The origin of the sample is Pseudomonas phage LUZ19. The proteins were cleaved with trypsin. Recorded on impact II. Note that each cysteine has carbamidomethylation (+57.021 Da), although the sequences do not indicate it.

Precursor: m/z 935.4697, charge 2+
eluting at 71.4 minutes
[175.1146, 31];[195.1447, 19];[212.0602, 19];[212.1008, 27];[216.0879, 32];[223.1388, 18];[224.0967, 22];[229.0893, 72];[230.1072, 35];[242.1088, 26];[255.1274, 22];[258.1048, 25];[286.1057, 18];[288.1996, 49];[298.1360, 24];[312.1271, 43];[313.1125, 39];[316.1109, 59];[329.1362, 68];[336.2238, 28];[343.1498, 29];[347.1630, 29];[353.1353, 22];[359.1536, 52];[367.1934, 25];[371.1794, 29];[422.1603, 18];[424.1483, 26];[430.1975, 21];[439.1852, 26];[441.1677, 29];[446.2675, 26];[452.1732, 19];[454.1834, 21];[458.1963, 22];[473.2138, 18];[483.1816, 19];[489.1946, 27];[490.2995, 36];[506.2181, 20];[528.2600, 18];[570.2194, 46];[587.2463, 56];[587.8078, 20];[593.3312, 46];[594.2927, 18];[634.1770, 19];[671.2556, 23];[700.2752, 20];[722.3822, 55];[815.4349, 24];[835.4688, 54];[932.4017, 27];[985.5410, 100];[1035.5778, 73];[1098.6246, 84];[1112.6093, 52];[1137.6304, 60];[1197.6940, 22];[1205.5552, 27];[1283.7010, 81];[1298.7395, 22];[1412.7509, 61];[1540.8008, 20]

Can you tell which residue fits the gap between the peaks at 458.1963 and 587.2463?
It works out to 129.0500, which fits glutamate (E) (residue mass 129.0426).

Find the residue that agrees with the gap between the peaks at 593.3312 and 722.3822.
Gap of 129.0510 observed, consistent with residue mass 129.0426 for glutamate (E).

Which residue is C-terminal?
R, arginine.

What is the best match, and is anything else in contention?
NNTQEFTVTLEFTVAR
Match confidence: very strong

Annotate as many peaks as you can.
1283.7010  y11
1035.5778  y9
229.0893  b2
1412.7509  y12
587.2463  b5
722.3822  y6
835.4688  y7
359.1536  TQE internal
593.3312  y5
570.2194  b5-NH3
312.1271  b3-H2O
313.1125  b3-NH3
441.1677  b4-NH3
446.2675  y4
458.1963  b4
1540.8008  y13

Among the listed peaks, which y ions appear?
y4, y5, y6, y7, y9, y11, y12 and y13.

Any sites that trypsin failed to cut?
No missed cleavages.